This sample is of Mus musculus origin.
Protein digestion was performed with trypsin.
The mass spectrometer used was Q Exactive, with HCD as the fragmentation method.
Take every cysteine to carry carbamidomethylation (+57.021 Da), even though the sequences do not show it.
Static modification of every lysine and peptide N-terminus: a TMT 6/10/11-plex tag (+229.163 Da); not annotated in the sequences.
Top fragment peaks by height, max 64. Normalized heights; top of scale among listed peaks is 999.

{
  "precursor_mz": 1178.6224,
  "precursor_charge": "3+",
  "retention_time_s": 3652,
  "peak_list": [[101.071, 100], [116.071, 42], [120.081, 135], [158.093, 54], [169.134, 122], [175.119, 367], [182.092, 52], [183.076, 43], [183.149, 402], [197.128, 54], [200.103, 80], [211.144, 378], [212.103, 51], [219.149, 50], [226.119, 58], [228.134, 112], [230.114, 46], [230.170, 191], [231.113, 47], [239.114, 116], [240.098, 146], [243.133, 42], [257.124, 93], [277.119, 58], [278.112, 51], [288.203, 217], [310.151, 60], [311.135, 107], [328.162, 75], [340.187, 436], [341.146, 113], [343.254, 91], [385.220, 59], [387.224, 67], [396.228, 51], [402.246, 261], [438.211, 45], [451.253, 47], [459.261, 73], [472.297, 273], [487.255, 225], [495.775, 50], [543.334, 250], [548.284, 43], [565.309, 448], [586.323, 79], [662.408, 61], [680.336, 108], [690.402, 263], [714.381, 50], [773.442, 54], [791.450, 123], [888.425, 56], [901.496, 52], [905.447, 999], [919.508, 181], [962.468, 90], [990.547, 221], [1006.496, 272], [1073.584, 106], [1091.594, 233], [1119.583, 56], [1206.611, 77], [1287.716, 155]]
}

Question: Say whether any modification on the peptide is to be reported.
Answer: No, none.

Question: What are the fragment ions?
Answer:
y1 +R 175.119
y2 +L 288.203
y3 +N 402.246
y4 +Y 565.309
y5 +D 680.336
y7 +PQ 905.447
y8 +T 1006.496
y9 +L 1119.583
y10 +S 1206.611
b1 +L 343.254
b2 +E 472.297
b3 +A 543.334
b4 +F 690.402
b5 +T 791.450
b6 +Q 919.508
b7 +A 990.547
b8 +T 1091.594
b10 +PV 1287.716
y1-NH3 158.093
y3-NH3 385.220
y4-NH3 548.284
y7-NH3 888.425
b5-H2O 773.442
b6-H2O 901.496
b8-H2O 1073.584
a4 662.408
PV-CO internal 169.134
PL-CO internal 183.149
PV internal 197.128
QA internal 200.103
PL internal 211.144
TQ-H2O internal 212.103
PQ internal 226.119
VQ internal 228.134
TQ internal 230.114
LE internal 243.133
QQ internal 257.124
EF internal 277.119
YN internal 278.112
QQA internal 328.162
PLE internal 340.187
PQD internal 341.146
PLEF internal 487.255
PLEFV internal 586.323
PLEFVQ internal 714.381
immonium Q 101.071
immonium F 120.081
intact tag 230.170

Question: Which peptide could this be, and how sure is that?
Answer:
1. LEAFTQATPVPLEFVQQAQSLTPQDYNLR	0.99

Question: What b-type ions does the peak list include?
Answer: b1, b2, b3, b4, b5, b6, b7, b8 and b10.

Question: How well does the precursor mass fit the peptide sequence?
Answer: The calculated value is m/z 1178.6208, and the resulting error is +1.4 ppm.